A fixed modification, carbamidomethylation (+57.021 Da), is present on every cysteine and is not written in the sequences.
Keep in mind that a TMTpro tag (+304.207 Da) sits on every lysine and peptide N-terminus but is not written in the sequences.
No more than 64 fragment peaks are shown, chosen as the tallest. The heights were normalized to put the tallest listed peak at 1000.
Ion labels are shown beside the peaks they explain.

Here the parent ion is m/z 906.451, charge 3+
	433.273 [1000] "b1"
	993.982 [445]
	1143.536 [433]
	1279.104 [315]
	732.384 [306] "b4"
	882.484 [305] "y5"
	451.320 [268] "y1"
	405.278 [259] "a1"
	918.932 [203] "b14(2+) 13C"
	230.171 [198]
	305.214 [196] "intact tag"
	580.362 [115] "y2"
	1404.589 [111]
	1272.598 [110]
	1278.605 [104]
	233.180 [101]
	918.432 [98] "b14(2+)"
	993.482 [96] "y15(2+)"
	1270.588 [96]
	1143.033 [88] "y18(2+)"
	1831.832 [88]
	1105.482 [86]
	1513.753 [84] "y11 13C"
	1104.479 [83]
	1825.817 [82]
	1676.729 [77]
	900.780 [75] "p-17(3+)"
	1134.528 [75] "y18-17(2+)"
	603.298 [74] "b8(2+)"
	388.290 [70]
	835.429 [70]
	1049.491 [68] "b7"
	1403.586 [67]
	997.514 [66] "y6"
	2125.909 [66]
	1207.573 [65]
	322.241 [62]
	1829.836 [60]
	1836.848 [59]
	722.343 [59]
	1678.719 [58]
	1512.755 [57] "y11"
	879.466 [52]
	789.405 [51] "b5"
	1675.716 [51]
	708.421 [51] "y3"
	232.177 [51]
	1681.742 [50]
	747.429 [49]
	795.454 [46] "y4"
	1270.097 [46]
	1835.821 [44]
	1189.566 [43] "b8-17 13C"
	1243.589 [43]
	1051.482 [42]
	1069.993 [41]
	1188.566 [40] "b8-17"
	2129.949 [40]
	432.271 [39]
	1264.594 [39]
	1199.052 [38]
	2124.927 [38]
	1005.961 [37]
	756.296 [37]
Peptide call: QPSDGMERPSSLMDSSQEK, near certain, 99%
Elemental formula: C99[13C]14H187N27[15N]4O41S2; Theoretical neutral mass: 2716.3293 Da; Intensity explained: 50%; Bonds covered: 11 of 18; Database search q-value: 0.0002; Protein match: Regulation of nuclear pre-mRNA domain-containing protein 2 (RPRD2, Q5VT52); Protein positions: 802-820; Organism: Homo sapiens

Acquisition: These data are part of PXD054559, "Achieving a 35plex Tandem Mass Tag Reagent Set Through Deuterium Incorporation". Sample species: Homo sapiens. Cell lysis in 8 M urea/EPPS, reduction (TCEP), alkylation (iodoacetamide), chloroform-methanol precipitation, Lys-C/trypsin digestion, TMTpro/TMTproD labelling with bridge channel, pooling, Sep-Pak desalting; Orbitrap Exploris 480 / Eclipse LC-MS/MS. Conditions of this sample: material: cells. Proteolytic enzyme: trypsin. Frag. method: HCD.